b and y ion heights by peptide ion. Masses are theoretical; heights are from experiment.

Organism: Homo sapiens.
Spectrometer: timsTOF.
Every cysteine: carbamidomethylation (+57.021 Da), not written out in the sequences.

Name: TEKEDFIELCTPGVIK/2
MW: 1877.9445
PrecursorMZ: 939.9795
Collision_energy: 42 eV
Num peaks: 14
231.098 60 b2
488.235 35 b4
513.340 100 y5
614.387 24 y6
750.330 40 b6
774.418 59 y7
863.415 31 b7
887.502 50 y8
992.457 31 b8
1016.544 77 y9
1105.541 65 b9
1265.572 34 b10
1276.697 29 y11
1391.724 24 y12

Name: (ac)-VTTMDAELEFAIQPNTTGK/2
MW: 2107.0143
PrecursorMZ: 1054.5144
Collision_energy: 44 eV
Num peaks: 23
305.182 62 y3
406.230 59 y4
475.222 19 b4
520.273 62 y5
590.249 29 b5
617.325 76 y6
661.286 17 b6
745.384 100 y7
790.329 70 b7
858.468 81 y8
903.413 24 b8
929.505 25 y9
1032.455 26 b9
1076.573 40 y10
1179.524 23 b10
1205.616 34 y11
1250.561 24 b11
1318.700 32 y12
1363.645 20 b12
1447.743 31 y13
1491.704 15 b13
1518.780 24 y14
1633.807 14 y15

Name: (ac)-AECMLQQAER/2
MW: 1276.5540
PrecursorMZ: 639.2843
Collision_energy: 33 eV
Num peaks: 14
243.098 44 b2
304.162 40 y2
375.199 24 y3
403.128 53 b3
503.257 26 y4
534.169 94 b4
631.316 100 y5
647.253 25 b5
744.400 65 y6
775.311 10 b6
875.440 54 y7
903.370 24 b7
1035.471 95 y8
1164.514 67 y9

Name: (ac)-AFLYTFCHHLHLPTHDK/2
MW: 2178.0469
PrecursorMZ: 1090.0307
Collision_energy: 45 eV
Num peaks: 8
597.299 36 y5
638.318 62 b5
710.383 56 y6
847.442 100 y7
945.417 51 b7
1082.476 87 b8
1332.619 100 b10
1541.743 66 y12

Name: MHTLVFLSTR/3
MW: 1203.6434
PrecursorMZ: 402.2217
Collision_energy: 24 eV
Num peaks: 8
269.107 44 b2
363.199 63 y3
370.154 37 b3
476.283 36 y4
483.238 40 b4
582.307 100 b5
623.351 60 y5
729.375 69 b6